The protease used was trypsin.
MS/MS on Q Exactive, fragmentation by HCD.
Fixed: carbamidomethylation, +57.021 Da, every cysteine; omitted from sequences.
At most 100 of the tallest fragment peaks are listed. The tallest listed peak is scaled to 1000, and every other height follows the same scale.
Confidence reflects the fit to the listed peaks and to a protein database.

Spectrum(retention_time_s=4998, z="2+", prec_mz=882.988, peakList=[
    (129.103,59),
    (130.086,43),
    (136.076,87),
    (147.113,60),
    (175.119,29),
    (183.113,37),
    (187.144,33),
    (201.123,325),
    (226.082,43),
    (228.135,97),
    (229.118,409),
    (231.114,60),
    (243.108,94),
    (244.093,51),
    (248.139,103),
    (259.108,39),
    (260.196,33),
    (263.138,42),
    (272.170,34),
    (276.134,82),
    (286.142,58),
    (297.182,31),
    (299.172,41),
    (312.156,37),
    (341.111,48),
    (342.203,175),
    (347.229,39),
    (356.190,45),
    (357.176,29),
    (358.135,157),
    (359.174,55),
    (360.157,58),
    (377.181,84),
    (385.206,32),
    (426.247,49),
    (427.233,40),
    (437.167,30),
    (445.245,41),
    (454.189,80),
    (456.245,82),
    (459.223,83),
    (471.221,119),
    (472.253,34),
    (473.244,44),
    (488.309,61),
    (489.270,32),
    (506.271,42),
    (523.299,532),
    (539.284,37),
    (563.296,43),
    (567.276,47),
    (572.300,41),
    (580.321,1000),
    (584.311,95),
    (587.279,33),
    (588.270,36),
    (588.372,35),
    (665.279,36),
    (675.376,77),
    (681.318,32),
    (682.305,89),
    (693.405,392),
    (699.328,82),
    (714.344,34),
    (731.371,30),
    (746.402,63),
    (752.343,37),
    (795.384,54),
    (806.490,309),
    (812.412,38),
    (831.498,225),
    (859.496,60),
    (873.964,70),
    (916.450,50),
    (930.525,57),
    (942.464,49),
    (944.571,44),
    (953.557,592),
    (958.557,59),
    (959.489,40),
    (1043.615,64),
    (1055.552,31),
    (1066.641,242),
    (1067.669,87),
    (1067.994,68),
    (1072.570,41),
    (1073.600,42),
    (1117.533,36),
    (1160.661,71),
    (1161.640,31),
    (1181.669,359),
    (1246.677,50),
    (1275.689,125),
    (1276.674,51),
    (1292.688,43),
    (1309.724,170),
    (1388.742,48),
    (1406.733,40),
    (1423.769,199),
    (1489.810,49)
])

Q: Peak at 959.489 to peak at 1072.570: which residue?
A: Observed difference: 113.081. Matching residue: leucine or isoleucine (L/I). Residue mass: 113.084.

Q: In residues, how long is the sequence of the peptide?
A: Residues: 16.

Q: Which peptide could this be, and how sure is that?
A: DLLNQDIFLLGPPGPR
Certainty: 99%

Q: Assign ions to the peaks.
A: 175.119 y(1), 272.170 y(2), 426.247 y(4), 523.299 y(5), 580.321 y(6), 693.405 y(7), 806.490 y(8), 953.557 y(9), 1066.641 y(10), 1181.669 y(11), 1309.724 y(12), 1423.769 y(13), 229.118 b(2), 342.203 b(3), 456.245 b(4), 699.328 b(6), 812.412 b(7), 959.489 b(8), 1072.570 b(9), 506.271 y(5)-NH3, 563.296 y(6)-NH3, 1406.733 y(13)-NH3, 567.276 b(5)-NH3, 681.318 b(6)-H2O, 682.305 b(6)-NH3, 795.384 b(7)-NH3, 942.464 b(8)-NH3, 201.123 a(2), 228.135 int(LN), 243.108 int(NQ), 244.093 int(QD), 356.190 int(LNQ), 357.176 int(QDI), 358.135 int(NQD), 471.221 int(LNQD), 489.270 int(DIFL)

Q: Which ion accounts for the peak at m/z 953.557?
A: The signal at m/z 953.557 is annotated y(9): the last 9 residues (FLLGPPGPR), charge 1+.

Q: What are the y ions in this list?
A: y1, y2, y4, y5, y6, y7, y8, y9, y10, y11, y12 and y13.